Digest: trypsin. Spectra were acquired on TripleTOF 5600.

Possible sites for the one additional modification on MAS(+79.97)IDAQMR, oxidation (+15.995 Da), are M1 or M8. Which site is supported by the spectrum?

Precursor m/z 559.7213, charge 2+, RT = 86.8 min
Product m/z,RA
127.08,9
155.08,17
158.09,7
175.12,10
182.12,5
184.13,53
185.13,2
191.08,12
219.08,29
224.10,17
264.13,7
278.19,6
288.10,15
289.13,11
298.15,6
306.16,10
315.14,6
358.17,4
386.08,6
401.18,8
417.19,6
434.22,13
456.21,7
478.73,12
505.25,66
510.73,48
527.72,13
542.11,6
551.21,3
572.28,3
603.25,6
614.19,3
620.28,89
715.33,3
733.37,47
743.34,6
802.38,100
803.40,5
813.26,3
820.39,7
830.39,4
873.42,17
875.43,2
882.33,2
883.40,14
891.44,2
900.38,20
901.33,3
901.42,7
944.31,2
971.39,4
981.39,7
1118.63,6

The modified site is M1, giving M(+15.99)AS(+79.97)IDAQMR. There is a fit between y4+ at 505.25, y5+ at 620.28 and y6+ at 733.37 and M1, and none between y4+ at 505.25, y5+ at 620.28 and y6+ at 733.37 and M8.

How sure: very strong
Marked peaks: 155.08 b2-CH4SO+, 158.09 y1-NH3+, 175.12 y1+, 191.08 a2+, 219.08 b2+, 288.10 b3-H3PO4+, 289.13 y2-NH3+, 306.16 y2+, 386.08 b3+, 401.18 b4-H3PO4+, 417.19 y3-NH3+, 434.22 y3+, 505.25 y4+, 510.73 precursor-H3PO4++, 527.72 precursor-CH4SO++, 551.21 precursor-NH3++, 603.25 y5-NH3+, 614.19 b5+, 620.28 y5+, 733.37 y6+, 802.38 y7-H3PO4+, 873.42 y8-H3PO4+, 900.38 y7+, 944.31 b8+, 971.39 y8+